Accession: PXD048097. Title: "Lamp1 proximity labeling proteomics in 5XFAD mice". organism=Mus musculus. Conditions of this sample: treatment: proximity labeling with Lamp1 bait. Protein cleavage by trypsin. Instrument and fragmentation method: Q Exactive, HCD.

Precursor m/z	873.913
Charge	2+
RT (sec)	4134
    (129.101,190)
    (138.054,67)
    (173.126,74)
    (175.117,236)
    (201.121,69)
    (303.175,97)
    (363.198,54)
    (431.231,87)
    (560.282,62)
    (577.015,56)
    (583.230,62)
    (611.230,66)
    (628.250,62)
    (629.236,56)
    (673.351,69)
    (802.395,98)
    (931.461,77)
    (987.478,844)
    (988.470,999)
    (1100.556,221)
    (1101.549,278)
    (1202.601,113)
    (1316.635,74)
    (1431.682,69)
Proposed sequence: LSDDNTIGQ(deam)EEIQQR, highly likely / LSDDN(deam)TIGQEEIQQR, less likely
Same sequence; the site is what is uncertain.
Modifications: deamidation on Q9 | Molecular formula: C70H115N21O31 | Calculated mass: 1745.8068 Da | Explained intensity: 60% | Backbone bonds with an ion: 12 of 14 | From protein: Spectrin alpha chain, non-erythrocytic 1 (Sptan1, P16546) | Protein's organism: Mus musculus | Observed mass: 1745.811 Da
Annotated peaks for the leading candidate:
m/z 988.470: y8
m/z 1101.549: y9
m/z 175.117: y1
m/z 1202.601: y10
m/z 802.395: y6
m/z 303.175: y2
m/z 431.231: y3
m/z 931.461: y7
m/z 1316.635: y11
m/z 173.126: a2
m/z 673.351: y5
m/z 201.121: b2
m/z 1431.682: y12
m/z 628.250: b6-H2O
m/z 629.236: b6-NH3